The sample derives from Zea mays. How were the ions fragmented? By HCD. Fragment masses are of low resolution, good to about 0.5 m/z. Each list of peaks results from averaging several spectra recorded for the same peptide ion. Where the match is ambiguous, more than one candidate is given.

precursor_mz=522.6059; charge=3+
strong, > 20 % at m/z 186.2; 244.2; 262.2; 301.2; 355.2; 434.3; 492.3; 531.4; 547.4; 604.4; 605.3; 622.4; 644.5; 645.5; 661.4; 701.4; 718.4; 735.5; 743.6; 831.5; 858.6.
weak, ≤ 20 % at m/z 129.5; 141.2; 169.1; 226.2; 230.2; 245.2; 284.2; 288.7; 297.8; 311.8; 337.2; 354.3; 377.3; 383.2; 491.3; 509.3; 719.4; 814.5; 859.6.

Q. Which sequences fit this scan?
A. QEHNLIIGNLGDSR
Estimated confidence: 99%
Also possible: n/a

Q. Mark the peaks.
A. y(2) 262.2, y(7) 718.4, y(2)-H2O 244.2, b(5) 622.4, y(4) 434.3, y(8) 831.5, b(6) 735.5, b(5)-NH3 605.3, y(7)-NH3 701.4, b(4)-NH3 492.3, y(6) 661.4, b(5)-H2O 604.4, y(5) 547.4, y(8)-NH3 814.5, b(4) 509.3, b(5)^2 311.8, a(2) 230.2, y(3) 377.3, b(4)-H2O 491.3